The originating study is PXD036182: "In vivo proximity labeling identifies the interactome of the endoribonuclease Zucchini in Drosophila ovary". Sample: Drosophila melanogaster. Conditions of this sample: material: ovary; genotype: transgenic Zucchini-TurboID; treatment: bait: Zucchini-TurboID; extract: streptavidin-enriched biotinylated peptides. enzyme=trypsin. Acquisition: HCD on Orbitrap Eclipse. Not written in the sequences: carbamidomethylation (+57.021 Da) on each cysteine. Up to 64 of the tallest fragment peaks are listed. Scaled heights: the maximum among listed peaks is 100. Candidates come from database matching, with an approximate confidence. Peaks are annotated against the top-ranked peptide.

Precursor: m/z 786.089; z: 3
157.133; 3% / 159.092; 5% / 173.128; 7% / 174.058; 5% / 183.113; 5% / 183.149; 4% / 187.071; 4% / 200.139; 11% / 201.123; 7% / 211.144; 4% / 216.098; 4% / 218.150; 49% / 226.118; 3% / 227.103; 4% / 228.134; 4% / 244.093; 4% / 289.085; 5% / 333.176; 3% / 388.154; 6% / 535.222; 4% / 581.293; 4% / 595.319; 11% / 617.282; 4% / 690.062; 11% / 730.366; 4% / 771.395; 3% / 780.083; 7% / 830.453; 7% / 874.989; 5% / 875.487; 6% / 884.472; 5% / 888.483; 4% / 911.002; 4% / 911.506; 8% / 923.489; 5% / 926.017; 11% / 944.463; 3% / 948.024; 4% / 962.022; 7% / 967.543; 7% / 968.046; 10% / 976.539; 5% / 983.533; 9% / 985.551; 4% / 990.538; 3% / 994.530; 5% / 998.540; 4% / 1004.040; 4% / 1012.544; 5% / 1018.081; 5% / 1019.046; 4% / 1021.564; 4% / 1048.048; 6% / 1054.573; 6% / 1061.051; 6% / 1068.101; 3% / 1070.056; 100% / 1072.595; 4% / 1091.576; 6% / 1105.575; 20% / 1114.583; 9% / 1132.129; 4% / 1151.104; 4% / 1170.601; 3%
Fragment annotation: 218.150 y2+; 333.176 y3+; 581.293 y5+; 690.062 y17+++; 174.058 b1+; 289.085 b2+; 388.154 b3+; 535.222 b4+; 888.483 b14++; 962.022 b15++; 1012.544 b16++; 1070.056 b17++; 1105.575 b18++; 200.139 y2-H2O+; 201.123 y2-NH3+; 976.539 y16-NH3++; 1004.040 b16-NH3++; 1061.051 b17-H2O++; 780.083 precursor-H2O+++; 187.071 int. DA
Suggested sequence: (ac)-MDVFLMIRRQKTTIFTDAK (firm, 99%)
Mods: acetylation on the N-terminus
Molecular formula: C105H174N28O29S2
Monoisotopic mass: 2355.2443 Da
Backbone bonds with an ion: 9 of 18
From protein: Elongin-B (EloB, O44226)
Residues: 1-19
Observed mass: 2355.245 Da